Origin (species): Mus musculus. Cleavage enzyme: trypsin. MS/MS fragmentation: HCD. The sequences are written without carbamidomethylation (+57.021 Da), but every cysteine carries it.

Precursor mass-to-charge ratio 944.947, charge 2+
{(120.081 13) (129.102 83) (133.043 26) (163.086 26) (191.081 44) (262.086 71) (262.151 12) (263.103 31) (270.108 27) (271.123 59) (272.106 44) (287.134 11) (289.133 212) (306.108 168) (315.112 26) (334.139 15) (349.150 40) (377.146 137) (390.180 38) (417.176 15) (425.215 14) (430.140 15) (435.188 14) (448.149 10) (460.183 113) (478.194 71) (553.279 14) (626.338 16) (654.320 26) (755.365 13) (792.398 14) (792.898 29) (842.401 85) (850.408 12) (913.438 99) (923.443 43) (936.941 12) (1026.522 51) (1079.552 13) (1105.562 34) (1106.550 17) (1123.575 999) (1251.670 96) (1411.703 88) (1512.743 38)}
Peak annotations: y2 +SR = 262.151; y3 +Y = 425.215; y4 +Q = 553.279; y5 +T = 654.320; y6 +T = 755.365; y7 +S = 842.401; y8 +A = 913.438; y9 +L = 1026.522; y10 +P = 1123.575; y11 +K = 1251.670; y11^2 = 626.338; y12 +C = 1411.703; y13 +T = 1512.743; y14^2 +A = 792.398; b1 +(carb)-F = 191.081; b2 +D = 306.108; b3 +A = 377.146; b4 +T = 478.194; y10-18 = 1105.562; y10-17 = 1106.550; b4-18 = 460.183; a1 = 163.086; a3 = 349.150; internal TC = 262.086; internal CK = 289.133; internal TCK = 390.180; internal DATC = 448.149; Imm-F = 120.081; Imm-C(cam) = 133.043
Sequences that fit:
* (carb)-FDATCKPLASTTQYSR [90%]
Modified residues: carbamylation on the N-terminus; Molecular formula: C80H125N23O28S; Bonds covered: 14 of 15; Protein: Myoferlin (Myof, Q69ZN7); Location: 593-608; Taxon: Mus musculus; Order not shown by the fragments: S15-R16